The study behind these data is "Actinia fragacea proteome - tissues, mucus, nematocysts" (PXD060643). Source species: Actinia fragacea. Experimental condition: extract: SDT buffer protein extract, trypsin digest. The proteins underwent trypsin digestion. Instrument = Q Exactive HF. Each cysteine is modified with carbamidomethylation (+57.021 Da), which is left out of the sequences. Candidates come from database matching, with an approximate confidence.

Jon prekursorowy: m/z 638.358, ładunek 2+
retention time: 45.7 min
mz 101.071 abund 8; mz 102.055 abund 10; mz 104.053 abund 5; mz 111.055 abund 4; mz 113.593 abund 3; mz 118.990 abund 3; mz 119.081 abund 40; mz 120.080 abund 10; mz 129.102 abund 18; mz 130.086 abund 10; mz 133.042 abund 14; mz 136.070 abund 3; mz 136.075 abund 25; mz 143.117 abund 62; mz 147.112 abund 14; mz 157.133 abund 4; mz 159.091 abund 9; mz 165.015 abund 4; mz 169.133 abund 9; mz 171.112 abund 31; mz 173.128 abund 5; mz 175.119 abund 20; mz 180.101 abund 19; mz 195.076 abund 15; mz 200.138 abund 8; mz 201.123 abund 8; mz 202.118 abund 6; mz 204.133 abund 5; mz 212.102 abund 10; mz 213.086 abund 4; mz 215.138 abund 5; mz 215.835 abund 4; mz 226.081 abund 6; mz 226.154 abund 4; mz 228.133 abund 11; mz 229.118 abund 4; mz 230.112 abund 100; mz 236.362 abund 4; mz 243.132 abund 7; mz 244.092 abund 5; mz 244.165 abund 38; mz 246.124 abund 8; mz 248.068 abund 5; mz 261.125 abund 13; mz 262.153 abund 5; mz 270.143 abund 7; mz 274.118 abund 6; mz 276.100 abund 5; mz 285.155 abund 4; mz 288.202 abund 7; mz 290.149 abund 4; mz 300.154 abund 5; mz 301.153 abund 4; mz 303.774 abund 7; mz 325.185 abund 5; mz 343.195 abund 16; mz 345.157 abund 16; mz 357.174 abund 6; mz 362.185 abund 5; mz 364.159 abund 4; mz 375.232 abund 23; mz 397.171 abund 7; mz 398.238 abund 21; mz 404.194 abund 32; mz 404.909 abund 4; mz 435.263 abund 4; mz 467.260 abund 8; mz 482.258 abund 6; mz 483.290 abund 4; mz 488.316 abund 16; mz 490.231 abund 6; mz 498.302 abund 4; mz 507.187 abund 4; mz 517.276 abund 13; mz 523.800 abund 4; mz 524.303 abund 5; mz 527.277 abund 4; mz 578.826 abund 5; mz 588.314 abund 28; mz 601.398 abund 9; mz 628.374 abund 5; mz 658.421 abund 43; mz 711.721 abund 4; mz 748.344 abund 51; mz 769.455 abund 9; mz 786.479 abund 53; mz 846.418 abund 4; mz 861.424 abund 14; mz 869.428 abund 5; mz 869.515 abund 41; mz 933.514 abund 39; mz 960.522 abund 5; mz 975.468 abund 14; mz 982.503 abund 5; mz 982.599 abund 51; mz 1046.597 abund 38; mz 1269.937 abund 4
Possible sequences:
1) TQIM[Oxidation]QGLLSIR (firm, 99%)
Formula: C54H98N16O17S | Calculated monoisotopic mass: 1274.7017 Da | Bonds covered: 9 of 10 | Order taken from the database: T1-Q2
Interpreted peaks: 101.071 immonium Q, 104.053 immonium M, 175.119 y1, 202.118 a2, 212.102 b2-H2O, 213.086 b2-NH3, 230.112 b2, 288.202 y2, 325.185 b3-H2O, 343.195 b3, 375.232 y3, 435.263 y8-CH4SO++, 467.260 y8++, 488.316 y4, 490.231 b4, 523.800 y9++, 524.303 y9++ isotope, 578.826 y10-H2O++, 601.398 y5, 658.421 y6, 769.455 y7-NH3, 786.479 y7, 869.515 y8-CH4SO, 933.514 y8, 982.599 y9-CH4SO, 1046.597 y9
Probable second peptide in the scan: GLENLCALCPK, charge 2, m/z 637.81; its peaks: 147.112 y1, 171.112 b2, 244.165 y2, 300.154 b3, 404.194 y3, 517.276 y4, 527.277 b5, 588.314 y5, 748.344 y6, 861.424 y7, 975.468 y8